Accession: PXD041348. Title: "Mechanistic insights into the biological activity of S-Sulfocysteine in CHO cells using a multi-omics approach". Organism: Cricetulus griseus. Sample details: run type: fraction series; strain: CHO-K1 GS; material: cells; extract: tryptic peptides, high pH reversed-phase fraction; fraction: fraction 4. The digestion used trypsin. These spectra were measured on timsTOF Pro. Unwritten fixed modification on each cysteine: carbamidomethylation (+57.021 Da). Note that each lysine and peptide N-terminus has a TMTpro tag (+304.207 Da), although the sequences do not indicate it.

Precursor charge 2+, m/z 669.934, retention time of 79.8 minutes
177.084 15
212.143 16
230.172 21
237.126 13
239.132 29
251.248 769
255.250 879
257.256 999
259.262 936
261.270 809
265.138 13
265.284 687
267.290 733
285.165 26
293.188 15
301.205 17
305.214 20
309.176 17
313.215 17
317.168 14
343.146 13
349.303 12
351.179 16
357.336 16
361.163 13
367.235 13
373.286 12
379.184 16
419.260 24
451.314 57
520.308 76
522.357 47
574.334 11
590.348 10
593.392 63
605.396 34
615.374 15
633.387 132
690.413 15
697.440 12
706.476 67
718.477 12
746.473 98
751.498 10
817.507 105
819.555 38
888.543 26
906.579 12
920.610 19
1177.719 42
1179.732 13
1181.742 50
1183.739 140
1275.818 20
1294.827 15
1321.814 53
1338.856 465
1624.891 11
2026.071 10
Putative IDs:
  NTIIAAK - 85%
Calculated mass: 1337.8528 Da | Explained intensity: 17% | Bond coverage: 6 of 6 | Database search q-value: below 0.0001
Labelled peaks:
m/z 305.214: cleaved tag
m/z 419.260: b1
m/z 451.314: y1
m/z 520.308: b2
m/z 522.357: y2
m/z 593.392: y3
m/z 605.396: a3
m/z 615.374: b3-H2O
m/z 633.387: b3
m/z 706.476: y4
m/z 718.477: a4
m/z 746.473: b4
m/z 817.507: b5
m/z 819.555: y5
m/z 888.543: b6
m/z 920.610: y6
m/z 1338.856: precursor